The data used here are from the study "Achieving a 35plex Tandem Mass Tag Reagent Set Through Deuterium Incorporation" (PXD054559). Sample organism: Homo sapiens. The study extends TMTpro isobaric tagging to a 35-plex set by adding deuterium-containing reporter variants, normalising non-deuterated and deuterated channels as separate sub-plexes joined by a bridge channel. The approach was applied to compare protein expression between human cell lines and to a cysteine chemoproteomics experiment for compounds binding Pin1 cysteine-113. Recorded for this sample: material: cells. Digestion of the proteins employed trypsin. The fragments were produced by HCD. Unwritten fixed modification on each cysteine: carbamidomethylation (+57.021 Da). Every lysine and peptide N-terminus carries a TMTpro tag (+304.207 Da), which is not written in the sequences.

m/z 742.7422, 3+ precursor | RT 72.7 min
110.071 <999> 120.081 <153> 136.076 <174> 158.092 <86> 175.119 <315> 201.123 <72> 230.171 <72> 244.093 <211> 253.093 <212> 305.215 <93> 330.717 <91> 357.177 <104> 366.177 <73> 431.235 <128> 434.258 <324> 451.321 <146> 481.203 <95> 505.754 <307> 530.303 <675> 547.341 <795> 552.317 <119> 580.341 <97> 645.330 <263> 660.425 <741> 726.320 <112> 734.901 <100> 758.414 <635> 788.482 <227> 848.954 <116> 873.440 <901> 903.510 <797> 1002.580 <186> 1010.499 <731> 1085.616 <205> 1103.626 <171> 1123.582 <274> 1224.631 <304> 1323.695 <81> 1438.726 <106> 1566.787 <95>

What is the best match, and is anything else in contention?
EIIQDVTLHDLDVANAR
Reliability: confident, 99%
Close rivals: none found

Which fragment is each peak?
y1 (175.119); y4 (431.235); y5 (530.303); y6 (645.330); y7 (758.414); y8 (873.440); y9 (1010.499); y9++ (505.754); y10 (1123.582); y11 (1224.631); y12 (1323.695); y13 (1438.726); y14 (1566.787); b1 (434.258); b2 (547.341); b3 (660.425); b4 (788.482); b5 (903.510); b6 (1002.580); b7 (1103.626); b10++ (734.901); b12++ (848.954); y1-NH3 (158.092); b7-H2O (1085.616); int VT (201.123); int QD (244.093); int HD (253.093); int IQD (357.177); int LHD (366.177); int HDLD (481.203); imm. H (110.071); whole tag (305.215)